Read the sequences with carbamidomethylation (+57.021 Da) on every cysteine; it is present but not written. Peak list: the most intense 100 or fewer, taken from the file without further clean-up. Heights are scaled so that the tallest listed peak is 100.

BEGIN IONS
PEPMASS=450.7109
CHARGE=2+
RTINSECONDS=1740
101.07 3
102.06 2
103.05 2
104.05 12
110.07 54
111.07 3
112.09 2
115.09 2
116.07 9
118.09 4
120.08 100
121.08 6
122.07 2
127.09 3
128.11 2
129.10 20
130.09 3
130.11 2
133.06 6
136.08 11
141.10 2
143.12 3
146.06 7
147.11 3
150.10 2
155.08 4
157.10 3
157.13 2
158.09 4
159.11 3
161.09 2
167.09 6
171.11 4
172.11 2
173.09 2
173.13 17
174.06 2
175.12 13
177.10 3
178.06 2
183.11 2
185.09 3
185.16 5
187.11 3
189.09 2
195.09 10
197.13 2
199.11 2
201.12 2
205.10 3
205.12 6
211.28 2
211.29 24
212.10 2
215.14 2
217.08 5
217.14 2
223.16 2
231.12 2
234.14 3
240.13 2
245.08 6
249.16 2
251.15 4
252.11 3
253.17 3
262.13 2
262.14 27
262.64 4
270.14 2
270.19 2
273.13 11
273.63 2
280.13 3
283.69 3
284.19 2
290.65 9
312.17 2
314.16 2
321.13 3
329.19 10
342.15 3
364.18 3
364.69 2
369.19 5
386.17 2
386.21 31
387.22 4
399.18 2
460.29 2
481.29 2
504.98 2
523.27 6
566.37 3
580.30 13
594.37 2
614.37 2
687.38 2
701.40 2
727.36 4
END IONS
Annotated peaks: y1 +R = 175.12 | y3 +PG = 329.19 | y4 +G = 386.21 | y5 +H = 523.27 | y5++ = 262.14 | y6 +G = 580.30 | y6++ = 290.65 | y7 +F = 727.36 | y7++ = 364.18 | b1 +[Acetyl]-M = 174.06 | b2 +F = 321.13 | y1-NH3 = 158.09 | y3-NH3 = 312.17 | y4-NH3 = 369.19 | a1 = 146.06 | int. GP-CO = 127.09 | int. GP = 155.08 | int. GH-CO = 167.09 | int. FG-CO = 177.10 | int. GH = 195.09 | int. FG = 205.10 | int. GPG = 212.10 | int. GHG = 252.11 | int. FGH = 342.15 | int. FGHG = 399.18 | immonium M = 104.05 | immonium H = 110.07 | immonium R-NH3 = 112.09 | immonium F = 120.08 | immonium H 13C = 111.07 | immonium F 13C = 121.08 | y5++ 13C = 262.64 | y7++ 13C = 364.69 | y4 13C = 387.22
Suggested sequence: [Acetyl]-MFGHGPGR
Confidence: 0.99
Elemental formula: C39H57N13O10S | Theoretical neutral mass: 899.4072 Da | Error: +0.0 ppm | Order taken from the database: P6-G7

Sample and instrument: Sample organism: Macrostomum lignano. Experimental condition: strain: DV1. Cleavage enzyme: trypsin. Tandem mass spectra were obtained on Q Exactive by means of HCD fragmentation.